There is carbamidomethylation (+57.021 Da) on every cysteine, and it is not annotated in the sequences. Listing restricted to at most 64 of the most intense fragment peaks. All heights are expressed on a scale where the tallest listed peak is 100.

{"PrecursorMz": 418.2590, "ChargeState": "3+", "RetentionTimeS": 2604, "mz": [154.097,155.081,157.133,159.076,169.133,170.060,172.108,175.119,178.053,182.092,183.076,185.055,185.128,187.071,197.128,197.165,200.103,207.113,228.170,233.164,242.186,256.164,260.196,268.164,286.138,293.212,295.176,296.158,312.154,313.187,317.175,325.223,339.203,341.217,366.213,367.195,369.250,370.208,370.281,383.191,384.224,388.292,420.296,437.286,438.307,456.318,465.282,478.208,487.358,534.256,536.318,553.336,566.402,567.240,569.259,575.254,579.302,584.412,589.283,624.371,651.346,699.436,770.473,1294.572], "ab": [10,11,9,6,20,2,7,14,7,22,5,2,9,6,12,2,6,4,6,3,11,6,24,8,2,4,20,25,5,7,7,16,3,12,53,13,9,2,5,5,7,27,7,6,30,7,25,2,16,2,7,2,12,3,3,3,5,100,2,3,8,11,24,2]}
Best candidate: QALAVADPVKLK
Probability: 0.99
Chemical formula: C57H101N15O16 | Calculated monoisotopic mass: 1251.7551 Da | Mass error: +0.1 ppm | Share of listed intensity explained: 79% | Neutral mass: 1251.755 Da | Residues whose order the peaks leave open: Q1-A2, L11-K12
Fragment ions: 584.412 = y5 | 366.213 = b4-18 | 438.307 = PVKL internal | 388.292 = y3 | 296.158 = b3-17 | 465.282 = b5-18 | 260.196 = y2 | 770.473 = y7 | 182.092 = b2-18 | 169.133 = PV-28 internal | 295.176 = b3-18 | 325.223 = PVK internal | 487.358 = y4 | 367.195 = b4-17 | 341.217 = y6-18^2 | 197.128 = PV internal | 699.436 = y6 | 242.186 = y2-18 | 157.133 = AL-28 internal | 185.128 = AL internal | 651.346 = b7-18 | 536.318 = b6-18 | 313.187 = b3 | 172.108 = a2 | 384.224 = b4 | 200.103 = b2 | 228.170 = VK internal | 159.076 = AD-28 internal | 187.071 = AD internal | 256.164 = ALA internal | 383.191 = VADP internal | 370.281 = y3-18 | 312.154 = DPV internal | 183.076 = b2-17 | 286.138 = VAD internal

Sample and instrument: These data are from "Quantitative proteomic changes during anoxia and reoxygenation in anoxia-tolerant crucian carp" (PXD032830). Experimental condition: organism: Carassius carassius. Cleavage enzyme: trypsin. Which instrument? Q Exactive.